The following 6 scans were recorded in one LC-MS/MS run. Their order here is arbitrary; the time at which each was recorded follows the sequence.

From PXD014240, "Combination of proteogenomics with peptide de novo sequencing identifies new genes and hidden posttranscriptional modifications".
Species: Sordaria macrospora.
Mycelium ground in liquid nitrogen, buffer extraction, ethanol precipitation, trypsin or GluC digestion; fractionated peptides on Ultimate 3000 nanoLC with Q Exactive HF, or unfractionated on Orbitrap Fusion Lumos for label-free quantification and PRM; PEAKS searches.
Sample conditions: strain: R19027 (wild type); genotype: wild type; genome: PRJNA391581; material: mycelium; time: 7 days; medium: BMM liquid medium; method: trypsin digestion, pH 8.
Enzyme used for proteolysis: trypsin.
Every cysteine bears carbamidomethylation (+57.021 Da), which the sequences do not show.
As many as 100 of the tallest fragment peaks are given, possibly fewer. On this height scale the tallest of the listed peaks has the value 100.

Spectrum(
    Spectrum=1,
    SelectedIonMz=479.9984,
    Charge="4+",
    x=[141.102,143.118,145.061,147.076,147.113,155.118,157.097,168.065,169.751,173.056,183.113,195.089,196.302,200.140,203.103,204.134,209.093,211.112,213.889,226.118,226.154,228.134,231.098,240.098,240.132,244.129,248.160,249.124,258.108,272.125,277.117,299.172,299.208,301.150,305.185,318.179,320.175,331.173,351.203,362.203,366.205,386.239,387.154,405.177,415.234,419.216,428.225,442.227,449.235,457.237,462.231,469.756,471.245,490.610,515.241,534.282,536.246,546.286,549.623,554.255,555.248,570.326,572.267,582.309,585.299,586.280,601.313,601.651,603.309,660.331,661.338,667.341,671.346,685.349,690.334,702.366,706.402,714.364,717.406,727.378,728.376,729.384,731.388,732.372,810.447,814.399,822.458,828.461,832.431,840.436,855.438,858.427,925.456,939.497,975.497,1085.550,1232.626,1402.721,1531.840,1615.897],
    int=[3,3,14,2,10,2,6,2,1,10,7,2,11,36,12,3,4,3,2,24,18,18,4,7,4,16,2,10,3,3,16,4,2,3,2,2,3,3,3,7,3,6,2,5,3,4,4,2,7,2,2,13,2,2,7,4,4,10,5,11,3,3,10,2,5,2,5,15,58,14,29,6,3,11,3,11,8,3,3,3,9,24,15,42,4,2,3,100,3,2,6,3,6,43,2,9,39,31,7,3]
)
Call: N[+0.9840]GVDKGIFEQPKGPSGGTK
Assignment confidence: secure
Interpreted peaks: [(828.461, "y9"), (603.309, "y7"), (939.497, "y10-NH3"), (1232.626, "y12"), (1402.721, "y14"), (226.118, "internal QP"), (226.154, "internal PK"), (244.129, "a3"), (277.117, "internal FE"), (145.061, "a2"), (469.756, "y10-H2O²⁺"), (554.255, "b6-H2O"), (685.349, "b7"), (147.113, "y1"), (173.056, "b2"), (249.124, "b5-H2O²⁺"), (572.267, "b6"), (546.286, "y6"), (1085.550, "y11"), (362.203, "y4"), (240.098, "internal EQ-H2O"), (449.235, "y5"), (515.241, "b5"), (667.341, "b7-H2O"), (157.097, "internal GV"), (585.299, "y7-H2O"), (405.177, "internal FEQ"), (601.313, "y18³⁺"), (810.447, "y9-H2O"), (534.282, "y11-H2O²⁺"), (832.431, "b8"), (301.150, "internal DKG"), (258.108, "internal EQ"), (366.205, "y8²⁺"), (555.248, "b6-NH3"), (272.125, "b3"), (318.179, "internal GIF"), (582.309, "y17³⁺"), (814.399, "b8-H2O"), (586.280, "y7-NH3"), (248.160, "y2"), (305.185, "y3"), (387.154, "b4"), (299.208, "internal KGI")]
Retention time: 28.6 min

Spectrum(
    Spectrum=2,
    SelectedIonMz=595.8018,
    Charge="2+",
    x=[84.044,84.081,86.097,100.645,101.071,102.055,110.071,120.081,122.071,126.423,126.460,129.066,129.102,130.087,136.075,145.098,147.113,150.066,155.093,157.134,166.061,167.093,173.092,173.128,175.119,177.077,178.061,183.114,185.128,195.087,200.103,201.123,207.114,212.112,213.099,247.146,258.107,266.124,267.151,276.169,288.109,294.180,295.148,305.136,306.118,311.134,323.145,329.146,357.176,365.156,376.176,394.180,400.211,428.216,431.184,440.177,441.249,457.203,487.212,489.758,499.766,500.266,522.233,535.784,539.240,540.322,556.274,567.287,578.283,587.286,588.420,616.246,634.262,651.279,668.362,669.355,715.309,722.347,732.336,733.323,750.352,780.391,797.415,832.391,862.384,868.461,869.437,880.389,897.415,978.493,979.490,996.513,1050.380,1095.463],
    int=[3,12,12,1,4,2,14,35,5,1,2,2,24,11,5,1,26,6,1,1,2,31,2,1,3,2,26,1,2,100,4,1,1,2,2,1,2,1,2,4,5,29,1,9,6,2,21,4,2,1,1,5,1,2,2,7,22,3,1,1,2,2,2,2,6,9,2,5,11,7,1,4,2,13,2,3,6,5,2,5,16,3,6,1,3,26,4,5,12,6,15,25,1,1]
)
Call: GHQAQEVFFK
Assignment confidence: secure
Interpreted peaks: [(195.087, "b2"), (120.081, "Imm-F"), (167.093, "a2"), (294.180, "y2"), (868.461, "y7"), (147.113, "y1"), (996.513, "y8"), (129.102, "y1-H2O"), (441.249, "y3"), (323.145, "b3"), (750.352, "b7"), (979.490, "y8-NH3"), (110.071, "Imm-H"), (651.279, "b6"), (897.415, "b8"), (84.081, "Imm-K-NH3"), (130.087, "y1-NH3"), (540.322, "y4"), (305.136, "b3-H2O"), (587.286, "parent-NH3²⁺"), (797.415, "y6"), (306.118, "b3-NH3"), (978.493, "y8-H2O"), (394.180, "b4"), (880.389, "b8-NH3"), (567.287, "y9²⁺"), (733.323, "b7-NH3"), (276.169, "y2-H2O"), (200.103, "internal QA"), (329.146, "internal AQE"), (101.071, "Imm-Q"), (669.355, "y5"), (780.391, "y6-NH3"), (457.203, "internal QAQE"), (84.044, "Imm-E-H2O"), (357.176, "internal QEV"), (428.216, "internal AQEV"), (634.262, "b6-NH3"), (177.077, "b2-H2O"), (311.134, "internal AQE-H2O"), (522.233, "b5"), (102.055, "Imm-E"), (258.107, "internal QE"), (732.336, "b7-H2O"), (266.124, "internal HQ"), (295.148, "a3"), (376.176, "b4-H2O"), (247.146, "internal VF"), (489.758, "y8-H2O²⁺")]
Retention time: 20.2 min

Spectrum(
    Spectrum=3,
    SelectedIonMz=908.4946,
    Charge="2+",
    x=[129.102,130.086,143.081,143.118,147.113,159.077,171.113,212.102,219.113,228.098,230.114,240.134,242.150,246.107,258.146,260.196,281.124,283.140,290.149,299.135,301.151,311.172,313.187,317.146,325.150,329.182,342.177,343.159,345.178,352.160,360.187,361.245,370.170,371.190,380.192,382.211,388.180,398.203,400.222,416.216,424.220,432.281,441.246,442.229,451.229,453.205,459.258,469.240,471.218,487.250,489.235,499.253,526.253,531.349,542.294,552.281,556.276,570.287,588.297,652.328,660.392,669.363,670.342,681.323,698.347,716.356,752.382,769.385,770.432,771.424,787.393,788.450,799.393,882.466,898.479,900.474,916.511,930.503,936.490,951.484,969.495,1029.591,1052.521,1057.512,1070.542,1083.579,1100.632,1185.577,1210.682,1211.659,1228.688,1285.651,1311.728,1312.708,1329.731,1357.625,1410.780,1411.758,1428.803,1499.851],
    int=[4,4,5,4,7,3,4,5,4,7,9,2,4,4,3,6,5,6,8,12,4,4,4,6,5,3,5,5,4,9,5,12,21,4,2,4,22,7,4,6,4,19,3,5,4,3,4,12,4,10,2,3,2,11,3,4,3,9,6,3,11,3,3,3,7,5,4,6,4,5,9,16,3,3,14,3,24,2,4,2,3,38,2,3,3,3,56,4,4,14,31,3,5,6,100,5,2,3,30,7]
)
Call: AASSAVTQALQQEVATLK
Assignment confidence: secure
Interpreted peaks: [(1329.731, "y12"), (1100.632, "y10"), (1029.591, "y9"), (1228.688, "y11"), (1428.803, "y13"), (916.511, "y8"), (388.180, "b5"), (370.170, "b5-H2O"), (432.281, "y4"), (788.450, "y7"), (1211.659, "y11-NH3"), (299.135, "b4-H2O"), (469.240, "b6-H2O"), (361.245, "y3"), (531.349, "y5"), (660.392, "y6"), (487.250, "b6"), (787.393, "b9"), (570.287, "b7-H2O"), (230.114, "b3"), (147.113, "y1"), (228.098, "internal ASS-H2O"), (698.347, "b8-H2O"), (1499.851, "y14"), (1312.708, "y12-NH3"), (260.196, "y2"), (317.146, "b4"), (283.140, "internal TQA-H2O"), (588.297, "b7"), (769.385, "b9-H2O"), (771.424, "y7-NH3"), (143.081, "b2"), (212.102, "b3-H2O"), (360.187, "a5"), (1311.728, "y12-H2O"), (716.356, "b8"), (301.151, "internal TQA"), (1210.682, "y11-H2O"), (246.107, "internal ASS"), (242.150, "internal LQ"), (770.432, "y7-H2O"), (311.172, "internal VTQ-H2O"), (130.086, "y1-NH3"), (171.113, "internal AV"), (129.102, "y1-H2O"), (143.118, "internal AV-CO"), (400.222, "internal AVTQ"), (345.178, "internal SSAV"), (313.187, "internal QAL"), (459.258, "a6"), (882.466, "b10-H2O"), (441.246, "internal QALQ"), (499.253, "internal LQQE"), (258.146, "internal SAV"), (900.474, "b10"), (159.077, "internal AS"), (329.182, "internal VTQ"), (240.134, "internal SAV-H2O"), (1410.780, "y13-H2O")]
Retention time: 65.9 min

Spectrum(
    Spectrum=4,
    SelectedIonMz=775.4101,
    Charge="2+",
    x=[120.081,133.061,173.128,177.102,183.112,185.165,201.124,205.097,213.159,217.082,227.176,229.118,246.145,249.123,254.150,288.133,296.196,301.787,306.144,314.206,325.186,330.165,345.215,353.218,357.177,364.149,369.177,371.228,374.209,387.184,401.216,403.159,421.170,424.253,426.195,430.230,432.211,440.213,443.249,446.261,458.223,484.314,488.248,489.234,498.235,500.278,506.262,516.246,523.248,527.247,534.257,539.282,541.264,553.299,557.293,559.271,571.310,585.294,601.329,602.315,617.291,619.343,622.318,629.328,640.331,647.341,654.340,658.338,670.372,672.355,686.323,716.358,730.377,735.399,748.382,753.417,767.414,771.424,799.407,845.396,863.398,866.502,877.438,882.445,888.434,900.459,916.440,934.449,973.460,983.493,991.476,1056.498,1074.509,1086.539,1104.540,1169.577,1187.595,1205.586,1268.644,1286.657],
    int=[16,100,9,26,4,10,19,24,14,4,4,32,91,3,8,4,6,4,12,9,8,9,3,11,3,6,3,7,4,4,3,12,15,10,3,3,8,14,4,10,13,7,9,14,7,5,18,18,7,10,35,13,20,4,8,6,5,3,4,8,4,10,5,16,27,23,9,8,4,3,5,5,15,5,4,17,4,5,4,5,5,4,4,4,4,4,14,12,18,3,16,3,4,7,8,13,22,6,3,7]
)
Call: GFTDLLTDAGLTVLN
Assignment confidence: secure
Interpreted peaks: [(133.061, "y1"), (246.145, "y2"), (534.257, "b5"), (229.118, "y2-NH3"), (177.102, "a2"), (205.097, "b2"), (647.341, "b6"), (1187.595, "b12-H2O"), (201.124, "internal TV"), (973.460, "b10-H2O"), (516.246, "b5-H2O"), (506.262, "a5"), (991.476, "b10"), (120.081, "Imm-F"), (629.328, "b6-H2O"), (421.170, "b4"), (730.377, "b7-H2O"), (916.440, "b9-H2O"), (213.159, "internal VL"), (403.159, "b4-H2O"), (934.449, "b9"), (306.144, "b3"), (619.343, "a6"), (185.165, "internal VL-CO"), (446.261, "y4"), (173.128, "internal TV-CO"), (330.165, "internal TDL"), (314.206, "internal LTV"), (1104.540, "b11"), (371.228, "internal GLTV"), (1086.539, "b11-H2O"), (1286.657, "b13-H2O"), (364.149, "internal FTD"), (296.196, "internal LTV-H2O"), (1205.586, "b12"), (845.396, "b8-H2O"), (670.372, "y7-NH3"), (288.133, "b3-H2O"), (748.382, "b7"), (443.249, "internal TDLL"), (183.112, "internal TV-H2O"), (227.176, "internal LL"), (217.082, "internal TD"), (357.177, "internal DAGL"), (249.123, "internal FT"), (345.215, "y3")]
Retention time: 115.2 min

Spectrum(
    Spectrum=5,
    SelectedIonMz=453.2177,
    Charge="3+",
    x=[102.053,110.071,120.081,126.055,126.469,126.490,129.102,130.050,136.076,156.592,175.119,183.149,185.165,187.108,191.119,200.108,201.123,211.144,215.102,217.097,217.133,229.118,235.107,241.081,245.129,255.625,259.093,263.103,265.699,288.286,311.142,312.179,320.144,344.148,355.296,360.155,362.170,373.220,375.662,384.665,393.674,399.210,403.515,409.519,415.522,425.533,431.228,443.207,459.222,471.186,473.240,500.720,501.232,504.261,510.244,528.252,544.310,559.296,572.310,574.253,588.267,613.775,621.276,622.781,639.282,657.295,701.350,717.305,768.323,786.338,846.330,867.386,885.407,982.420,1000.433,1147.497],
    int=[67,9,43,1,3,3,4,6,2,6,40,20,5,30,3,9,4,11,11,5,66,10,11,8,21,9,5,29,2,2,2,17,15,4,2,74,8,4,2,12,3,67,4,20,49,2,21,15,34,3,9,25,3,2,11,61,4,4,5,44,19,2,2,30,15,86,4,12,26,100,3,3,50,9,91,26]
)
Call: LPFDVEEESHR
Assignment confidence: secure
Interpreted peaks: [(786.338, "y6"), (1000.433, "y8"), (657.295, "y5"), (360.155, "internal PFD"), (399.210, "y3"), (217.133, "internal PF-CO"), (528.252, "y4"), (885.407, "y7"), (415.522, "y10³⁺"), (574.253, "y9²⁺"), (120.081, "Imm-F"), (175.119, "y1"), (459.222, "internal PFDV"), (187.108, "internal DV-CO"), (622.781, "y10²⁺"), (263.103, "internal FD"), (768.323, "y6-H2O"), (1147.497, "y9"), (500.720, "y8²⁺"), (245.129, "internal PF"), (183.149, "a2"), (588.267, "internal PFDVE"), (312.179, "y2"), (443.207, "y7²⁺"), (320.144, "y5-H2O²⁺"), (639.282, "y5-H2O"), (384.665, "y6-H2O²⁺"), (717.305, "internal PFDVEE"), (235.107, "internal FD-CO"), (211.144, "b2"), (510.244, "y4-H2O"), (215.102, "internal DV"), (229.118, "internal VE"), (982.420, "y8-H2O"), (473.240, "b4"), (200.108, "y3²⁺"), (110.071, "Imm-H"), (255.625, "y4-H2O²⁺"), (362.170, "internal FDV"), (241.081, "internal EE-H2O"), (156.592, "y2²⁺"), (572.310, "b5"), (259.093, "internal EE"), (201.123, "internal VE-CO"), (544.310, "a5"), (701.350, "b6"), (344.148, "internal DVE"), (393.674, "y6²⁺"), (613.775, "y10-H2O²⁺")]
Retention time: 34.5 min

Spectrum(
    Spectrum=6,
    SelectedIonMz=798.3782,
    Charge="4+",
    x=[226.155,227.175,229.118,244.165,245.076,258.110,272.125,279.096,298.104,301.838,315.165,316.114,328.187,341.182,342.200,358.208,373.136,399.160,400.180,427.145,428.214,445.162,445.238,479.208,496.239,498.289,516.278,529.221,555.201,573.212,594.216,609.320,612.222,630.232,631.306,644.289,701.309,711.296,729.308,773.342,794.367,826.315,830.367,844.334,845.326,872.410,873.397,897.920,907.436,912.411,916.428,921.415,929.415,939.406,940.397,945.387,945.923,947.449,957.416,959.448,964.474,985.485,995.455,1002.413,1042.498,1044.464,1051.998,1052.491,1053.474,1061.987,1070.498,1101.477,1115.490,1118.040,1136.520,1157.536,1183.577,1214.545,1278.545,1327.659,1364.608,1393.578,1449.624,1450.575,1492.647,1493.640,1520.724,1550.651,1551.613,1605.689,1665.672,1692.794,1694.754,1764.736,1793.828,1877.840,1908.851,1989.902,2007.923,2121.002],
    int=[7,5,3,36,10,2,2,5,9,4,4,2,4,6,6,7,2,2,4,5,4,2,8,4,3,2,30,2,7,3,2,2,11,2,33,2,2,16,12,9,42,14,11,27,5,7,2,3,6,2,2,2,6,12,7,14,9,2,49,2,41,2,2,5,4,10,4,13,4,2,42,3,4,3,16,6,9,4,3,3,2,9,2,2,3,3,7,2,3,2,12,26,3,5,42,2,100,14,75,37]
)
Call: EADEQGVDLLLVDTGDRVEGN[+0.9840]GLYDASNPK
Assignment confidence: probable
Interpreted peaks: [(1908.851, "y18"), (2007.923, "y19"), (957.416, "b9"), (794.367, "y7"), (1793.828, "y17"), (1070.498, "b10"), (964.474, "y9"), (2121.002, "y20"), (244.165, "y2"), (631.306, "y6"), (516.278, "y5"), (844.334, "b8"), (1692.794, "y16"), (1136.520, "y11"), (711.296, "b7-H2O"), (1989.902, "y19-H2O"), (826.315, "b8-H2O"), (1052.491, "b10-H2O"), (939.406, "b9-H2O"), (729.308, "b7"), (612.222, "b6-H2O"), (245.076, "internal DE"), (945.923, "y18-H2O²⁺"), (298.104, "b3-H2O"), (1183.577, "b11"), (445.238, "y4"), (226.155, "y2-H2O"), (358.208, "y3"), (555.201, "b5-H2O"), (1520.724, "y14"), (940.397, "b9-NH3"), (929.415, "a9"), (341.182, "y3-NH3"), (342.200, "internal DLL"), (427.145, "b4-H2O"), (227.175, "internal LL"), (279.096, "internal YD"), (400.180, "internal QGVD"), (328.187, "internal VDL"), (1053.474, "b10-NH3"), (1042.498, "a10"), (428.214, "y4-NH3"), (1051.998, "y20-H2O²⁺"), (229.118, "internal DL"), (573.212, "b5"), (701.309, "a7"), (947.449, "y9-NH3"), (630.232, "b6"), (445.162, "b4"), (272.125, "internal GVD"), (316.114, "b3"), (373.136, "internal DEQ"), (995.455, "y19-H2O²⁺"), (258.110, "internal EQ")]
Retention time: 76.1 min